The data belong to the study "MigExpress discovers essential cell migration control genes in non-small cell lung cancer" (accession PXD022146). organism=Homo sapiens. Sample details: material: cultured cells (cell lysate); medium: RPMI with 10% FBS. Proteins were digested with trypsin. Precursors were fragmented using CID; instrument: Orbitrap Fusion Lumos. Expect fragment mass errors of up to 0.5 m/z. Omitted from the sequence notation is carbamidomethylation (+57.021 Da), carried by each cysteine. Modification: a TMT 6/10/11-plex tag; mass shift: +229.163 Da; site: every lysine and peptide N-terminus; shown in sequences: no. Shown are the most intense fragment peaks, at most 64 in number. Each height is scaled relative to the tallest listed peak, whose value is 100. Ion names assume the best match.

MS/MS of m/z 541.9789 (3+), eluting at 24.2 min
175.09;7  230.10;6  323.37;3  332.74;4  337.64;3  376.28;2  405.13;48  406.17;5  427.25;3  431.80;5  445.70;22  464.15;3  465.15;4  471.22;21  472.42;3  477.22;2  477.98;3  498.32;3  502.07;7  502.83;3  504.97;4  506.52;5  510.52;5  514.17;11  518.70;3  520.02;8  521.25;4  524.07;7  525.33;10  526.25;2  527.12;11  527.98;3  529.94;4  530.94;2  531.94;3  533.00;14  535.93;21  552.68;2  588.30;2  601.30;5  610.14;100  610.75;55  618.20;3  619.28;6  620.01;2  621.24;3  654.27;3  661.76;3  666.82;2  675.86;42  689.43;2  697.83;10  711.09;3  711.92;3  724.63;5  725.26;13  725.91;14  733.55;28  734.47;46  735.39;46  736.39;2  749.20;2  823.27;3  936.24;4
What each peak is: y1 = 175.09, y3 = 405.13, y3+i = 406.17, b4^2 = 445.70, y4 = 520.02, parent-H2O^3 = 535.93, b7^2 = 610.14, y5 = 621.24, y9^2 = 654.27, b8^2 = 675.86, b9^2 = 725.26, a3 = 733.55, y6 = 734.47
Shortlist:
- SKSEITDMVR: secure
Molecular formula: C63[13C]8H124N16[15N]2O22S; Precursor mass error: +5.0 ppm; Share of listed intensity explained: 51%; Cleavages seen: 7 of 9; Protein: Type II inositol 1,4,5-trisphosphate 5-phosphatase (INPP5B, P32019); Location: 294-303; Measured neutral mass: 1622.915 Da